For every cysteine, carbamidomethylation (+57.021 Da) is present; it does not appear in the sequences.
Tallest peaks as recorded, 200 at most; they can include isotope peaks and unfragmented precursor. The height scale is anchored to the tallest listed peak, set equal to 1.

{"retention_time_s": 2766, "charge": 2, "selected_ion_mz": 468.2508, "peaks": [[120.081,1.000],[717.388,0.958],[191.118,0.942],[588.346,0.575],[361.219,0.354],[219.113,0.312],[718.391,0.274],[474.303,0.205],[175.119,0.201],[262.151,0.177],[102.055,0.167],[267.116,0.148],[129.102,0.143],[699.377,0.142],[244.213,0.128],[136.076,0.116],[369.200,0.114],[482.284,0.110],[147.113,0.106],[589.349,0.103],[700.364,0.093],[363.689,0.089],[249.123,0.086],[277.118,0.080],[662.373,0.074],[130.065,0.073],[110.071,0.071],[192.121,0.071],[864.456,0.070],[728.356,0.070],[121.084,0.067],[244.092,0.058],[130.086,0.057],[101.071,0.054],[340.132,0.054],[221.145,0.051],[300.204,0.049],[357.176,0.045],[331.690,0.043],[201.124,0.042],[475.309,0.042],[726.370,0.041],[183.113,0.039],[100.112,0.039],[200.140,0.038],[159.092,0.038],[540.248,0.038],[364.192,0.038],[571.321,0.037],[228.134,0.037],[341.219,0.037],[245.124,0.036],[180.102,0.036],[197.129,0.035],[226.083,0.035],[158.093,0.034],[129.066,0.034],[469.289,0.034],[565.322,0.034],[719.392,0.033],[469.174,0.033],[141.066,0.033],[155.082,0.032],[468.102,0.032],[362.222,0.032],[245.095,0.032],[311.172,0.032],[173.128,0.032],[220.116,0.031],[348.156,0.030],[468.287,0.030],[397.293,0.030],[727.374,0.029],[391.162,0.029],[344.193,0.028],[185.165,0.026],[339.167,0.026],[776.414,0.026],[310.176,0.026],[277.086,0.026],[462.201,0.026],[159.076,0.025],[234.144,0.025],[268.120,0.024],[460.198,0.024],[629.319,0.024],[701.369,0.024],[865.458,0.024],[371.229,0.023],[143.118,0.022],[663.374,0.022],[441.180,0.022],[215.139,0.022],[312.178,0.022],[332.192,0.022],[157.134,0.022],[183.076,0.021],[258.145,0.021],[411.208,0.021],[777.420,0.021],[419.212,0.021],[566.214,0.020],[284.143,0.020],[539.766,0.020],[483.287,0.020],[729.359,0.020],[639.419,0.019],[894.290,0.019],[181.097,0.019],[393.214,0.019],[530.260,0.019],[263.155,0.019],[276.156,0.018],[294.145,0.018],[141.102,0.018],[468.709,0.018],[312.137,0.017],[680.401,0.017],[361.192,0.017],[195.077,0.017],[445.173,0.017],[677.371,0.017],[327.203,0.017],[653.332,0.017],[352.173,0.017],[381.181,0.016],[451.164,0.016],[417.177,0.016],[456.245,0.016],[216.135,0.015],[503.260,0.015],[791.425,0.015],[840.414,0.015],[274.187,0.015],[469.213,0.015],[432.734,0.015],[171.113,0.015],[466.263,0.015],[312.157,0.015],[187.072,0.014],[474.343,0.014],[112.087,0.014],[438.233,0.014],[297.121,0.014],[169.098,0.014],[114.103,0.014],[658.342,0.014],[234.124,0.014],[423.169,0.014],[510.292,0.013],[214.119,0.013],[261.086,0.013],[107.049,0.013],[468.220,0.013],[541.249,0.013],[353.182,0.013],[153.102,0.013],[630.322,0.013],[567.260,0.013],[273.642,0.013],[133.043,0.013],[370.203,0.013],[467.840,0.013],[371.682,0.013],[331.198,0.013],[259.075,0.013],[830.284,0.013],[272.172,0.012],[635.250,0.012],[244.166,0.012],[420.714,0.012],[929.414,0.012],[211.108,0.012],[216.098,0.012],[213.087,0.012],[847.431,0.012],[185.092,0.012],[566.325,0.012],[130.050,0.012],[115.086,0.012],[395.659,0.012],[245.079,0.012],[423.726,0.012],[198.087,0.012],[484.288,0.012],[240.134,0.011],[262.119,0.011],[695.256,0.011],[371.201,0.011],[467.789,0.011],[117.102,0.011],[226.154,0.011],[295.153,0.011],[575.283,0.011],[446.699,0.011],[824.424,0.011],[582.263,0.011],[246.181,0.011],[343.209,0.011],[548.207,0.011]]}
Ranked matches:
* AFENIVSR (99%)
Mass error: -0.2 ppm; Bonds covered: 7 of 7; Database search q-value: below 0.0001; From protein: Peptidase, putative (EHI_175020, C4LZM7); Position in protein: 212-219; Neutral mass: 934.487 Da
Fragment ions: 120.081 is imm. F, 717.388 is y_6+, 191.118 is a_2+, 588.346 is y_5+, 361.219 is y_3+, 219.113 is b_2+, 718.391 is y_6+ isotope, 474.303 is y_4+, 175.119 is y_1+, 262.151 is y_2+, 102.055 is imm. E, 699.377 is y_6-H2O+, 589.349 is y_5+ isotope, 700.364 is y_6-NH3+, 249.123 is internal-FE-CO, 277.118 is internal-FE, 192.121 is a_2+ isotope, 864.456 is y_7+, 121.084 is imm. F isotope, 244.092 is internal-EN, 357.176 is internal-ENI, 475.309 is y_4+ isotope, 200.140 is internal-NI-CO, 571.321 is y_5-NH3+, 228.134 is internal-NI, 245.124 is y_2-NH3+, 226.083 is internal-EN-H2O, 158.093 is y_1-NH3+, 719.392 is y_6+ 2nd isotope, 362.222 is y_3+ isotope, 220.116 is b_2+ isotope, 348.156 is b_3+, 391.162 is internal-FEN, 344.193 is y_3-NH3+, 339.167 is internal-ENI-H2O, 462.201 is b_4+, 701.369 is y_6-NH3+ isotope, 865.458 is y_7+ isotope, 263.155 is y_2+ isotope, 445.173 is b_4-NH3+, 327.203 is internal-NIV, 456.245 is internal-ENIV, 432.734 is y_7++, 112.087 is imm. R-NH3, 216.098 is internal-EN-CO, 847.431 is y_7-NH3+, 423.726 is y_7-H2O++, 575.283 is b_5+, 343.209 is y_3-H2O+

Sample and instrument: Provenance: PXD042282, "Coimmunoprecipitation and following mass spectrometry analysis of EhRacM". Species sampled: Entamoeba histolytica HM-1:IMSS. Sample conditions: strain: HM-1:IMSS; material: trophozoites; genotype: HA-EhRacM overexpression; treatment: DSP crosslinking; medium: BIS medium; extract: anti-HA co-immunoprecipitation eluate. Digestion was done with trypsin. Note that the instrument was Orbitrap Fusion Lumos.